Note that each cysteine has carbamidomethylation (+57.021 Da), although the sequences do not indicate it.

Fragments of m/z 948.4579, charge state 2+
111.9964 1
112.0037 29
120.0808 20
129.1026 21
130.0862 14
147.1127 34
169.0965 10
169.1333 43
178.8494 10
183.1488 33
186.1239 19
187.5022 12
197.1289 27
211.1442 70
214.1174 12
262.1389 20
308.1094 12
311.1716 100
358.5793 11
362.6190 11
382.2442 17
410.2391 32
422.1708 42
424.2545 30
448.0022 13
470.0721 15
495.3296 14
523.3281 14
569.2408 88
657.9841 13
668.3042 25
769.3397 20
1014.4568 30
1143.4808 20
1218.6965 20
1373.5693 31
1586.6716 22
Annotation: 147.1127 = y1 +K; 262.1389 = y2 +D; 422.1708 = y3 +C; 569.2408 = y4 +F; 668.3042 = y5 +V; 769.3397 = y6 +T; 1014.4568 = y9 +GST; 1143.4808 = y10 +E; 1373.5693 = y12 +TE; 1586.6716 = y14 +NV; 211.1442 = b2 +IP; 424.2545 = b4 +VN; 523.3281 = b5 +V; 129.1026 = y1-H2O; 130.0862 = y1-NH3; 183.1488 = a2; 495.3296 = a5; 169.1333 = int. PV-CO; 186.1239 = int. VN-CO; 197.1289 = int. PV; 214.1174 = int. VN; 311.1716 = int. PVN; 410.2391 = int. PVNV; 120.0808 = imm F
Ranking: {"IPVNVTEEGSTTVFCDK": "99%"}
Formula: C81H130N20O30S | Calculated mass: 1894.8982 Da | Backbone bonds with an ion: 12 of 16 | From protein: Beta sliding clamp (dnaN, S5ZL25) | Position in protein: 57-73 | Precursor neutral mass: 1894.901 Da | Stretches of unproven order: I1-P2, T6-E7, G9-T11

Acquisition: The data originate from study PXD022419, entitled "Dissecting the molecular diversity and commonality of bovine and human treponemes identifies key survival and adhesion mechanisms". Experimental condition: organism: Treponema pedis; material: cell pellet. Protein digestion was performed with trypsin. Acquisition was done on Q Exactive.